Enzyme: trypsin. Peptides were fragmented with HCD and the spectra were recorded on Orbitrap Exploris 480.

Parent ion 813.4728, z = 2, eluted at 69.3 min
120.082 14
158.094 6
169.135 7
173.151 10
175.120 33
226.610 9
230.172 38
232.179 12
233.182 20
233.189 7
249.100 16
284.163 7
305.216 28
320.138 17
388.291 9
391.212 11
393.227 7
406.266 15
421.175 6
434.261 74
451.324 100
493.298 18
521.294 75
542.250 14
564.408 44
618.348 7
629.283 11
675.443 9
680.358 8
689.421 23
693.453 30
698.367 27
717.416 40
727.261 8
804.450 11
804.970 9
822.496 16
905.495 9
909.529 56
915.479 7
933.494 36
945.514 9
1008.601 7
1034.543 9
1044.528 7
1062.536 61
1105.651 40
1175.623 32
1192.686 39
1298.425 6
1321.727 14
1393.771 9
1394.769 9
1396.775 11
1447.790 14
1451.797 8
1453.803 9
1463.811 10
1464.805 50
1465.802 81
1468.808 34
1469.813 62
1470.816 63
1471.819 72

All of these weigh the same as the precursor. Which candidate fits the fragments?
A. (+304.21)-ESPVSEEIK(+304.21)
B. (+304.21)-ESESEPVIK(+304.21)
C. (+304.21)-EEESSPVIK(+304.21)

(+304.21)-ESPVSEEIK(+304.21), candidate A.

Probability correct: 0.99
Fragment annotation:
* 284.163 = int. SPV
* 305.216 = cleaved tag
* 406.266 = a1
* 434.261 = b1
* 451.324 = y1
* 493.298 = a2
* 521.294 = b2
* 542.250 = int. PVSEE
* 564.408 = y2
* 618.348 = b3
* 675.443 = y3-H2O
* 689.421 = a4
* 693.453 = y3
* 717.416 = b4
* 804.450 = b5
* 822.496 = y4
* 905.495 = a6
* 909.529 = y5
* 915.479 = b6-H2O
* 933.494 = b6
* 1008.601 = y6
* 1034.543 = a7
* 1044.528 = b7-H2O
* 1062.536 = b7
* 1105.651 = y7
* 1175.623 = b8
* 1192.686 = y8